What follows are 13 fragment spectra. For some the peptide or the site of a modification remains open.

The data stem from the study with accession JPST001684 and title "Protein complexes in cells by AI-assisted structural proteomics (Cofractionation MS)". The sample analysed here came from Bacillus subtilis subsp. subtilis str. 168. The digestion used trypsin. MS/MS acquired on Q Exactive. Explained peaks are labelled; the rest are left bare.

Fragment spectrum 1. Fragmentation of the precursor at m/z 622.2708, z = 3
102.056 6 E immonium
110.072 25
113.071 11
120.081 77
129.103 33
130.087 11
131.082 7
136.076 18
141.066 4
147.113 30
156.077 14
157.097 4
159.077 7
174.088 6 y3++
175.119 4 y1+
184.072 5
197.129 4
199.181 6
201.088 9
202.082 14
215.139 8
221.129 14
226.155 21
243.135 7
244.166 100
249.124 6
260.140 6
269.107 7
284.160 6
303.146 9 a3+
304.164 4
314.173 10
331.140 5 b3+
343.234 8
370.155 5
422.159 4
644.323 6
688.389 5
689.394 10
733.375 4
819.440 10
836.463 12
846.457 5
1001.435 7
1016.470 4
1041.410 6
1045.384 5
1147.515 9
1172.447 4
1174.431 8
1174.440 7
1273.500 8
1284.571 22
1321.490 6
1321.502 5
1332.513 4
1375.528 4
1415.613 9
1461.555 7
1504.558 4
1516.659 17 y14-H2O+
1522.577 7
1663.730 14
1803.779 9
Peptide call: GC[+71.0371]VC[+71.0371]ITVEDNGPGMDGR, 45%

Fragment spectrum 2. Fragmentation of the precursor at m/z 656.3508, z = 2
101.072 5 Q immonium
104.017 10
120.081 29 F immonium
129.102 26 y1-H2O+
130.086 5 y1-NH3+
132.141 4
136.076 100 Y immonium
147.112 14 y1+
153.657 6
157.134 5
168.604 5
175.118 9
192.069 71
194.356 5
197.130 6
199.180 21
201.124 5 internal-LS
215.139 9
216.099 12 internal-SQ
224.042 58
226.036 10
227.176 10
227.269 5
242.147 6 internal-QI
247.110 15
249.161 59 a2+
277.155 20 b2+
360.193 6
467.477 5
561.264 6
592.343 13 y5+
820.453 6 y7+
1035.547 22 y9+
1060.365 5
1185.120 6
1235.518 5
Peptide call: YLSQIDGFQLK, 90%

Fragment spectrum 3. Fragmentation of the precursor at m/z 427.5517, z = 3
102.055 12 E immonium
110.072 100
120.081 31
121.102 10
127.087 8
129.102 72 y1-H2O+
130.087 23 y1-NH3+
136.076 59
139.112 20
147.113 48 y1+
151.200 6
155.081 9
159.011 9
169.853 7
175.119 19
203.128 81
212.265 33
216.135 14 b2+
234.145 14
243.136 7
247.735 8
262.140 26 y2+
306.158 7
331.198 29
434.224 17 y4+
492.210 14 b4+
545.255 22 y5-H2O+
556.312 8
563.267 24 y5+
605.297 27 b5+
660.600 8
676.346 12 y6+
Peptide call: SKEM(ox)ILEATDK, 99%

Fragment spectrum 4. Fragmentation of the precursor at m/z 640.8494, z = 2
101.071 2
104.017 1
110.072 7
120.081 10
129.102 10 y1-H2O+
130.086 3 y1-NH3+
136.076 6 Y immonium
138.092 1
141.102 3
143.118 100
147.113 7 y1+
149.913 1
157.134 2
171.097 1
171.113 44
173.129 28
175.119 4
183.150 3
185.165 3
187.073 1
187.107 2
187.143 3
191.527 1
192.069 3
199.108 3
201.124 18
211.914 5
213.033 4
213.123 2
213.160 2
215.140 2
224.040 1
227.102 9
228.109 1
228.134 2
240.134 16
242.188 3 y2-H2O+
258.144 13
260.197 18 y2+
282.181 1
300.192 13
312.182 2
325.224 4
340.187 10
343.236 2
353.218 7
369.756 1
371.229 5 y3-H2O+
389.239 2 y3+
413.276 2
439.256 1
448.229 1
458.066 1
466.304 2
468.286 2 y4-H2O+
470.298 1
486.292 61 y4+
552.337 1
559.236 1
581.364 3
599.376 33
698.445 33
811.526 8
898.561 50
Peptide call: KVM(ox)EKYPEIK, 90%

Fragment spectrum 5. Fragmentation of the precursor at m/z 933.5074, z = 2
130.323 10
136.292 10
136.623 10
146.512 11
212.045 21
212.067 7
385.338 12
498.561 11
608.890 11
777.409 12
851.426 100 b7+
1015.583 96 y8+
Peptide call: NYISM(ox)ILEKLEVKNR, 60%

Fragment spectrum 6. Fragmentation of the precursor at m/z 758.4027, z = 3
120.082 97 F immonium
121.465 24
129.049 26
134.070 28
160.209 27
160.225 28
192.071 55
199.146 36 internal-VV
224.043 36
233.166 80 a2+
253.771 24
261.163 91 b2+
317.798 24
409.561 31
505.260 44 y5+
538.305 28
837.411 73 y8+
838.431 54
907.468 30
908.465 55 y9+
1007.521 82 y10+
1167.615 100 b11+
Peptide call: LFSVLANHDAVVVAGFQGATEK, 90%

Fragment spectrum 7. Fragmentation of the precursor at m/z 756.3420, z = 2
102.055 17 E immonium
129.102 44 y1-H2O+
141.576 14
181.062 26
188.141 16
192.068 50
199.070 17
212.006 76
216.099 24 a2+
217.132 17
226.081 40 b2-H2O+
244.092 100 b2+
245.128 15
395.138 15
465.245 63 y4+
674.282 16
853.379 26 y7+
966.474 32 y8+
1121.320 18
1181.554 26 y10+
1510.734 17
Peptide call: NESSQLDC[+71.0371]VGFNK, 90%

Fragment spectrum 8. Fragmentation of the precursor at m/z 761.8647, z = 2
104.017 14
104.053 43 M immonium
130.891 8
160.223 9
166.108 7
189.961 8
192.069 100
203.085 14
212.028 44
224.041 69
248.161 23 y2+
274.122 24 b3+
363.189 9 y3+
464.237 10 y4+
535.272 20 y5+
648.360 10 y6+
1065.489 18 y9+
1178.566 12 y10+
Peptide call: AAMALNC[+71.0371]EIATDTK, 90%

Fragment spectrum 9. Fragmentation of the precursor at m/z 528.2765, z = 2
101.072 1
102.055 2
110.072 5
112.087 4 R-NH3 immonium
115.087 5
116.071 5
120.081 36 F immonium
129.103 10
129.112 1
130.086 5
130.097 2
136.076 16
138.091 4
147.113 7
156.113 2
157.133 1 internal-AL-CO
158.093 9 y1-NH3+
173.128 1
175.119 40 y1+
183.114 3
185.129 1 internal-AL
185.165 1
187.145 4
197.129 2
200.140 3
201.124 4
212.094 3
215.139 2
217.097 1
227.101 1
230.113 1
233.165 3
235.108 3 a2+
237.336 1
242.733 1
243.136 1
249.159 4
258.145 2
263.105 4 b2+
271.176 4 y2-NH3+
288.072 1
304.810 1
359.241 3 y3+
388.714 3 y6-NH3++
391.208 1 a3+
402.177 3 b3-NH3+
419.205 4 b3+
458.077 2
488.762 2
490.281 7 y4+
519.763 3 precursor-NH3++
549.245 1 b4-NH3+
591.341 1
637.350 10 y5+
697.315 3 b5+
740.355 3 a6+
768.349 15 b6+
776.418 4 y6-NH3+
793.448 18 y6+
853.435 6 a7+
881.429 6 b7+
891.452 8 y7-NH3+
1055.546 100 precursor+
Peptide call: FDRFMALR, 99%

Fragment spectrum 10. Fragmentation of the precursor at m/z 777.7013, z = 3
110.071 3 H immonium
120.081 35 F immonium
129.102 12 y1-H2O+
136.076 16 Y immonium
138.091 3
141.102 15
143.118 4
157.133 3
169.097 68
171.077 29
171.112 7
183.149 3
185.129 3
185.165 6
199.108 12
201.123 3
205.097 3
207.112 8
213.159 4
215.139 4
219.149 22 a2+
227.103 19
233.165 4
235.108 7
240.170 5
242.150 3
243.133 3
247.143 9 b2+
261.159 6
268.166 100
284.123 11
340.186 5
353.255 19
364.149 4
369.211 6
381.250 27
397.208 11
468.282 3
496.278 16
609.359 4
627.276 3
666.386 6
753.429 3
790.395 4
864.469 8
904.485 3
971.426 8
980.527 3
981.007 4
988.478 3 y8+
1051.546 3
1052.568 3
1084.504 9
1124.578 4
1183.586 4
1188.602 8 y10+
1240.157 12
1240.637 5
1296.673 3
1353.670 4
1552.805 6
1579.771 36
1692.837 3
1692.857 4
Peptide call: VFYSDTEMAVTVM(ox)EDLSHLK, 60%

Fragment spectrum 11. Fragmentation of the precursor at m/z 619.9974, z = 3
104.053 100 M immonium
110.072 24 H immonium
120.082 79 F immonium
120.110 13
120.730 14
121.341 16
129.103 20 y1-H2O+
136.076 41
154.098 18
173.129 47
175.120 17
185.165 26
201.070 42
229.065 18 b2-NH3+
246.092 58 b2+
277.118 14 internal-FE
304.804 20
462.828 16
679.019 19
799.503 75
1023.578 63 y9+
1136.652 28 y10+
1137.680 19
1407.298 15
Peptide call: MNFETVIGLEVHVELK, 60%

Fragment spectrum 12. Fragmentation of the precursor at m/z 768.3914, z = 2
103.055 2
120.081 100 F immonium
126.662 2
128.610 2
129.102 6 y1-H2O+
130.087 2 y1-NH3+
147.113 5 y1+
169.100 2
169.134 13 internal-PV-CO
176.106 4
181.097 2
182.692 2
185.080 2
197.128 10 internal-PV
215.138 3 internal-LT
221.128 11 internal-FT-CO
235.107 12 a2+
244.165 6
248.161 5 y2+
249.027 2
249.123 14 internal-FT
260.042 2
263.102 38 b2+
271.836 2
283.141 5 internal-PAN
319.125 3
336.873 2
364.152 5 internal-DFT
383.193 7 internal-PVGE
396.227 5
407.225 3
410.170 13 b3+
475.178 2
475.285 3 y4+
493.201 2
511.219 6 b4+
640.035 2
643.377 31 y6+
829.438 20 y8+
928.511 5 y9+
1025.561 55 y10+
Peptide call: FDFTPVGEPANLTK, 99%

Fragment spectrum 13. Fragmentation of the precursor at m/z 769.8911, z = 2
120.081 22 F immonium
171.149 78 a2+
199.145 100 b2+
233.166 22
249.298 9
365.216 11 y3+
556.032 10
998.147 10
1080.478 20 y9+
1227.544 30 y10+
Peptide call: VVIFNDEDLEFAK, 90%